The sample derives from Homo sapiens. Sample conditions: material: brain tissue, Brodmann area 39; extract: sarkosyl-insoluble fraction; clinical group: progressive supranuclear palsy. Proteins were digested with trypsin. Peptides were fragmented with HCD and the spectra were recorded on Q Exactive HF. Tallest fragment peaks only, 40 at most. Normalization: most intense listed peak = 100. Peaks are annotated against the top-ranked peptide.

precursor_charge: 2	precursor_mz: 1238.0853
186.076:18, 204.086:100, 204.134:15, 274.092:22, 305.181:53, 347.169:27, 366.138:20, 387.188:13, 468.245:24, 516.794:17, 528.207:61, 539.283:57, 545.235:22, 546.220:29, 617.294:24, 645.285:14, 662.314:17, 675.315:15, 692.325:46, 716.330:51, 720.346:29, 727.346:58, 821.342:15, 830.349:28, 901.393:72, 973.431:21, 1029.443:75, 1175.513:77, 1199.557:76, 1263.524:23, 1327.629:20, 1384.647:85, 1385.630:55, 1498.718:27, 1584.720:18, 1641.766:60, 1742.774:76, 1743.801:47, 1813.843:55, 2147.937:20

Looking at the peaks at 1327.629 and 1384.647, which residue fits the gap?
The separation is 57.018, consistent with glycine (G) at residue mass 57.021.

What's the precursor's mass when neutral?
(m/z − 1.00728) × 2 = 2474.156 Da.

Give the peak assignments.
204.134 is y2 +GK, 305.181 is y3 +T, 468.245 is y4 +Y, 539.283 is y5 +A, 727.346 is y7 +GM, 830.349 is y8 +C, 901.393 is y9 +A, 1029.443 is y11 +GA, 1199.557 is y13 +GL, 1327.629 is y14 +Q, 1384.647 is y15 +G, 1584.720 is y17 +SL, 1641.766 is y18 +G, 1813.843 is y20 +AT, 347.169 is b3 +QAF, 662.314 is b6 +TDV, 545.235 is b5-H2O, 546.220 is b5-NH3, 645.285 is b6-NH3, 716.330 is b7-NH3, 387.188 is int TDVA

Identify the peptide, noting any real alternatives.
#1 QAFTDVATGSLGQGLGAACGMAYTGK	0.99

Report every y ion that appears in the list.
y2, y3, y4, y5, y7, y8, y9, y11, y13, y14, y15, y17, y18 and y20.